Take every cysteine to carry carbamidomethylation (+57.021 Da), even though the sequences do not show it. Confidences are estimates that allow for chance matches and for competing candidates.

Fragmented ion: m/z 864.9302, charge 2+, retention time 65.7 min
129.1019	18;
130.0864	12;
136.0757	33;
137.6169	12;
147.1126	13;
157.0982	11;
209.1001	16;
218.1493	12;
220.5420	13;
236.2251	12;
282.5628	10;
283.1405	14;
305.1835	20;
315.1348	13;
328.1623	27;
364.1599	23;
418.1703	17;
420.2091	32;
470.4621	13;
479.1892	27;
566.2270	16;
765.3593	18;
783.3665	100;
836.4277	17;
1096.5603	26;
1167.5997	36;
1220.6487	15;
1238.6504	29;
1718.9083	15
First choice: VGGNYAASLLPHEN[Deamidated]SAK
ID confidence: high, 98%
Elemental formula: C75H117N21O26
Error: -1.2 ppm
Matched intensity: 73%
Bonds covered: 10 of 16
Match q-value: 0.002
Identified fragments: 147.1126 y1; 218.1493 y2; 305.1835 y3; 420.2091 y4; 783.3665 y7; 1096.5603 y10; 1167.5997 y11; 1238.6504 y12; 157.0982 b2; 328.1623 b4; 130.0864 y1-NH3; 765.3593 y7-H2O; 1220.6487 y12-H2O; 129.1019 a2; 364.1599 internal-PHE; 479.1892 internal-PHEN[Deamidated]; 136.0757 Imm-Y

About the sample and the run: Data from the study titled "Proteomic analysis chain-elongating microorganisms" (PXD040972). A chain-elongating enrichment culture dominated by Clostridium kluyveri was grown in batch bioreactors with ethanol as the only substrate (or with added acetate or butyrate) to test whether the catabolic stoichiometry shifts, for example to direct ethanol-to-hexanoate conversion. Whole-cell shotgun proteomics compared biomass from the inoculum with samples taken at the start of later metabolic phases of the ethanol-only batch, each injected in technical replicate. Recorded for this sample: organism: Clostridium kluyveri-dominated enrichment culture; material: cell pellet; medium: mineral medium. The enzyme used for digestion was trypsin. Tandem mass spectra were obtained on Q Exactive by means of HCD fragmentation.